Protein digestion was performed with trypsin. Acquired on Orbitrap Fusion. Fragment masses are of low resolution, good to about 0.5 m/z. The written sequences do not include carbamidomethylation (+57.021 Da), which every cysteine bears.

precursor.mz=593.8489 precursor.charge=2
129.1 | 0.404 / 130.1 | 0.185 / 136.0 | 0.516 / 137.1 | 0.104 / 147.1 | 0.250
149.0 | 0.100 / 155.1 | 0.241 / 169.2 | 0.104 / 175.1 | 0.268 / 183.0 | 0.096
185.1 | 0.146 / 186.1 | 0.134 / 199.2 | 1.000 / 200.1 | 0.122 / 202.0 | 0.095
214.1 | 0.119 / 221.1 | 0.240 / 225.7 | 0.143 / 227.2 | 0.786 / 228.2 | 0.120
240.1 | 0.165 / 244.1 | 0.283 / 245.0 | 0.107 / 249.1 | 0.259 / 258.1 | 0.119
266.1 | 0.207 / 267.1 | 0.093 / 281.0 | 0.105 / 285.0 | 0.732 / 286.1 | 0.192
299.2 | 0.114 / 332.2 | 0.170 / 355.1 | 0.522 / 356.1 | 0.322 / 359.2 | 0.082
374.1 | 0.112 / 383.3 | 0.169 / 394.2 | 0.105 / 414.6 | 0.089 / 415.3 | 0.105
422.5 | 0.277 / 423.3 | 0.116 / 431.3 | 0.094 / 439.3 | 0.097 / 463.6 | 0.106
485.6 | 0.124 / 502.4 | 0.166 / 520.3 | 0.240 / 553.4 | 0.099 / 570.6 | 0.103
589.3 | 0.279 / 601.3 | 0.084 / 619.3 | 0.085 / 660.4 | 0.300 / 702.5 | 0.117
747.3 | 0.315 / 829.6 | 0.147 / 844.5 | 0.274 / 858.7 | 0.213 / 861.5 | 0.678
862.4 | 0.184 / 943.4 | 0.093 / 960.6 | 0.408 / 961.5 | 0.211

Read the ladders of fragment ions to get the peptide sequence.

The uncharged mass of the precursor at m/z 593.8489 (2+) is 1185.683 Da.

The y ions, taken from the C-terminus, build up from water plus a proton (19.018):
y1 175.1: +156.1 = R
y3 431.3: +256.2 = maybe K/Q + K/Q
y4 502.4: +71.1 = A
y5 589.3: +86.9 = S
y6 660.4: +71.1 = A
y7 747.3: +86.9 = S
y8 861.5: +114.2 = N
y9 960.6: +99.1 = V
From the last y ion to the whole peptide (MH+): 226.1 = a gap that may be E + P, or L/I + L/I (this step gives no order)

Combined: <gap 226.1>VNSASA<gap 256.2>R. These steps give only the mass of each gap.

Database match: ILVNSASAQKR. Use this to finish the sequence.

The gap of 226.1 is IL, calculated 226.168.
The gap of 256.2 is QK, calculated 256.154.
The whole peptide comes to 1185.683 Da, against 1185.683 measured.

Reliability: 99%
Fragment annotation: 199.2 a2, 227.2 b2, 861.5 y8, 960.6 y9, 747.3 y7, 660.4 y6, 589.3 y5, 175.1 y1, 961.5 y9 M+1, 862.4 y8 M+1, 502.4 y4, 431.3 y3, 943.4 y9-NH3